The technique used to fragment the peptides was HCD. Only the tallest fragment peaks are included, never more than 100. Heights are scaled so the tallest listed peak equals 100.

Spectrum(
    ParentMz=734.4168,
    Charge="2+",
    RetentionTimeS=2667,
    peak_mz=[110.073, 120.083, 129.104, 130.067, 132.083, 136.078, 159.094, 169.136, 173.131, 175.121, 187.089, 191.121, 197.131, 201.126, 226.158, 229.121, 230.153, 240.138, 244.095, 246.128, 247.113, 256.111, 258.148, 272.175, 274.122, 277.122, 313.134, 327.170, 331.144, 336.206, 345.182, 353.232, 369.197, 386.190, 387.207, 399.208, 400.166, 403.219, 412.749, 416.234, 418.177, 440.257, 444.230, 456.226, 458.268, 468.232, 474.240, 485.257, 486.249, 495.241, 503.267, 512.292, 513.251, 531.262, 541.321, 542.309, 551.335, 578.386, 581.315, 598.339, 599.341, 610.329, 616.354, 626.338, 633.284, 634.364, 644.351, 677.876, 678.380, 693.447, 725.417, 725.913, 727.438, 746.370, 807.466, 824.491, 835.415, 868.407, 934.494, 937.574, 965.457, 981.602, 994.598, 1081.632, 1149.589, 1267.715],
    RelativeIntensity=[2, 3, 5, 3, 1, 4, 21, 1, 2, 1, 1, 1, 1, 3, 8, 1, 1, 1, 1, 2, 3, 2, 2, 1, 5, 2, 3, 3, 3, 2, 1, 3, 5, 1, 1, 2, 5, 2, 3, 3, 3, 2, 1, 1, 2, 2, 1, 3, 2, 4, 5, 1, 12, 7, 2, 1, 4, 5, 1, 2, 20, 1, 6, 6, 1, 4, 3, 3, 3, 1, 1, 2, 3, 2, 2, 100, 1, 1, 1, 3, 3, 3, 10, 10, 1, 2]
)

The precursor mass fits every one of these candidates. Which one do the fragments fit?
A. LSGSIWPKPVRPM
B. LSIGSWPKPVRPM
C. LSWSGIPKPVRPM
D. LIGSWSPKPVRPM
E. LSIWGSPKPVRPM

LSWSGIPKPVRPM, candidate C. Series b and y, matched ions: 14 for A, 12 for B, 18 for C, 8 for D and 11 for E.

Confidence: 0.99
Labelled peaks: imm(W) = 159.094 | int. PV-CO = 169.136 | a2 = 173.131 | int. PV = 197.131 | b2 = 201.126 | int. PK = 226.158 | int. SGI-H2O = 240.138 | int. SW-CO = 246.128 | y2 = 247.113 | int. SW-H2O = 256.111 | int. SGI = 258.148 | int. SW = 274.122 | int. WSG-H2O = 313.134 | int. WSG = 331.144 | int. PVR = 353.232 | b3-H2O = 369.197 | y3-NH3 = 386.190 | b3 = 387.207 | y3 = 403.219 | y7 2+ = 412.749 | int. SWSG = 418.177 | int. WSGI = 444.230 | b4-H2O = 456.226 | b4 = 474.240 | y4-NH3 = 485.257 | a5 = 503.267 | b5-H2O = 513.251 | b5 = 531.262 | y10 2+ = 541.321 | int. PKPVR = 578.386 | y5 = 599.341 | a6 = 616.354 | b6-H2O = 626.338 | y11 2+ = 634.364 | b6 = 644.351 | y12 2+ = 677.876 | y12 2+ isotope = 678.380 | precursor-H2O 2+ = 725.417 | precursor-NH3 2+ = 725.913 | y6 = 727.438 | y7-NH3 = 807.466 | y7 = 824.491 | y8 = 937.574 | y9 = 994.598 | y10 = 1081.632 | y11 = 1267.715